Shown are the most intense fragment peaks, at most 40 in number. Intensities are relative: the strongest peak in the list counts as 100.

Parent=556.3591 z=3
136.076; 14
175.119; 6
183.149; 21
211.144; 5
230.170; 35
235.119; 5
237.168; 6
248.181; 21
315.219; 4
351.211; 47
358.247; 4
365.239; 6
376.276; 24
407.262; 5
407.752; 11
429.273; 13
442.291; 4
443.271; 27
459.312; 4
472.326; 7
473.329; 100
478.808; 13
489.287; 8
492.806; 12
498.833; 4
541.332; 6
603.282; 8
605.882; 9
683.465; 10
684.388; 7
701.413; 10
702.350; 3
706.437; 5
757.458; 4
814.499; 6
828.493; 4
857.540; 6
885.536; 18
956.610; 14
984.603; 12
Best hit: [TMT6plex]-LRSDIAVPIPK[TMT6plex]
How sure: high, 99%
Mods: a TMT 6/10/11-plex tag on the N-terminus and a TMT 6/10/11-plex tag on K11
Calculated monoisotopic mass: 1666.0547 Da
Mass error: +0.4 ppm
Matched intensity: 72%
Backbone bonds with an ion: 7 of 10
Protein: Quinone oxidoreductase (CRYZ, Q08257)
Location: 24-34
Fragment assignments:
473.33	y2
351.21	b4^2
230.17	cleaved tag
443.27	b6^2
376.28	y1
183.15	internal-PI-CO
885.54	b6
956.61	a7
492.81	b7^2
984.60	b7
407.75	b5^2
683.47	y4
701.41	b4
684.39	b4-NH3
857.54	a6
541.33	b8^2
237.17	y2^2
814.50	b5
211.14	internal-PI
407.26	internal-VPIP
Looks chimeric with: [TMT6plex]-DEEVHAGLGELLR (3+, m/z 556.30): y1 175.12, b3 603.28, b4 702.35, y7 757.46, y8 828.49

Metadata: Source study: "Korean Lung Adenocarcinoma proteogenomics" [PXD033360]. The material is from Homo sapiens. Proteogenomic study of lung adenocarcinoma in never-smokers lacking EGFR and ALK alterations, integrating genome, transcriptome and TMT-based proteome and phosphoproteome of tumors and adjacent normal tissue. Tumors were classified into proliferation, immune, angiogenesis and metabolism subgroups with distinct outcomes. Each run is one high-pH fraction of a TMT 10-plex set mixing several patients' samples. Sample conditions: material: lung tissue; clinical group: never-smoker lung adenocarcinoma without EGFR or ALK alteration; extract: tryptic peptides, high-pH reversed-phase fraction, global proteome; fraction: 20. Digested with trypsin. These are HCD spectra acquired on Q Exactive.